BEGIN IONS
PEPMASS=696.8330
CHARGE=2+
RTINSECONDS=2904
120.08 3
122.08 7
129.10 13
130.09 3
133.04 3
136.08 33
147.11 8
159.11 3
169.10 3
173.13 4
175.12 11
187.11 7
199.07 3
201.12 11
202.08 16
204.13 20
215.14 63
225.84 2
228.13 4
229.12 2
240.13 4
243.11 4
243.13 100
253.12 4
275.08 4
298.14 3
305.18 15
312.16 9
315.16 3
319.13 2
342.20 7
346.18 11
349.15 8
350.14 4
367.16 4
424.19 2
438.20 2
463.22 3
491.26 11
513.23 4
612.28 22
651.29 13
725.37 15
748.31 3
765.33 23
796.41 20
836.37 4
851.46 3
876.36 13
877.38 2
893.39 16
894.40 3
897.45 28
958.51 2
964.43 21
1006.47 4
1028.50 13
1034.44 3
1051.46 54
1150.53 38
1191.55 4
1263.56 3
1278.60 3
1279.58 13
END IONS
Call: IEVSAQNC(cam)WTGK
ID confidence: 99%
Alternatives: none
Chemical formula: C59H93N17O20S; Theoretical neutral mass: 1391.6503 Da; Precursor mass error: +0.8 ppm; Backbone bonds with an ion: 11 of 11; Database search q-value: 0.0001; Taxon: Solanum lycopersicum; Precursor neutral mass: 1391.651 Da; Order not shown by the fragments: none
Peak identities:
  243.13 b_2
  215.14 a_2
  1051.46 y_9
  1150.53 y_10
  765.33 y_6
  964.43 y_8
  204.13 y_2
  893.39 y_7
  305.18 y_3
  876.36 y_7-NH3
  651.29 y_5
  1279.58 y_11
  129.10 y_1-H2O
  491.26 y_4
  201.12 internal EV-CO
  147.11 y_1
  187.11 y_2-NH3
  342.20 b_3
  243.11 internal QN
  275.08 internal NC(cam)
  748.31 y_6-NH3
  1034.44 y_9-NH3
  133.04 Imm-C(cam)
  130.09 y_1-NH3
  229.12 internal EV
  438.20 y_7-H2O^2

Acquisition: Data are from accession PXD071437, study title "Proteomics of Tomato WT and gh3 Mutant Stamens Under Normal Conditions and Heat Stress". Species sampled: Solanum lycopersicum. The sample: strain: Micro-Tom; material: stamens from 10 mm floral buds. Protein digestion was performed with trypsin. Spectra from Q Exactive.